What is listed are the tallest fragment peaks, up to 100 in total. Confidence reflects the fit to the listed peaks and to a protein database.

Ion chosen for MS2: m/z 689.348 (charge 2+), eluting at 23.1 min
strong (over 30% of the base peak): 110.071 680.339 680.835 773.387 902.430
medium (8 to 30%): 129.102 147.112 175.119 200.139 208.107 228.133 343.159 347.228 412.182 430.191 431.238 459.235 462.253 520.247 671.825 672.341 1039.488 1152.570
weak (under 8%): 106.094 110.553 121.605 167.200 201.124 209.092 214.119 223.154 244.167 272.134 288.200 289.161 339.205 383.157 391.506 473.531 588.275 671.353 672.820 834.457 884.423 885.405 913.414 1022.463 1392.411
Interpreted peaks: [(175.119, "y1 +R"), (289.161, "y2 +N"), (773.387, "y6"), (902.430, "y7 +E"), (1039.488, "y8 +H"), (520.247, "y8(2+)"), (1152.570, "y9 +L"), (339.205, "b3 +QPL"), (272.134, "y2-NH3"), (884.423, "y7-H2O"), (885.405, "y7-NH3"), (1022.463, "y8-NH3"), (208.107, "b2-H2O"), (209.092, "b2-NH3"), (459.235, "b4-NH3"), (588.275, "b5-NH3"), (680.339, "p-H2O(2+)"), (680.835, "p-NH3(2+)"), (200.139, "internal LN-CO"), (228.133, "internal LN"), (110.071, "immonium H")]
Peptide: QPLHENQELNR - 0.99
Molecular formula: C57H92N20O20; Monoisotopic mass: 1376.6797 Da; Matched intensity: 68%; Cleavages seen: 6 of 10; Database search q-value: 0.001; Observed mass: 1376.681 Da

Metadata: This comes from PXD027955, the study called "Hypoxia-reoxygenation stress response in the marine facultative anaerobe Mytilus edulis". Sample: Mytilus edulis. Sample details: material: digestive gland mitochondria; extract: phosphoprotein enrichment; treatment: hypoxia-reoxygenation (10 min anoxia, 15 min reoxygenation). Proteins were digested with trypsin. Tandem mass spectra were obtained on Q Exactive.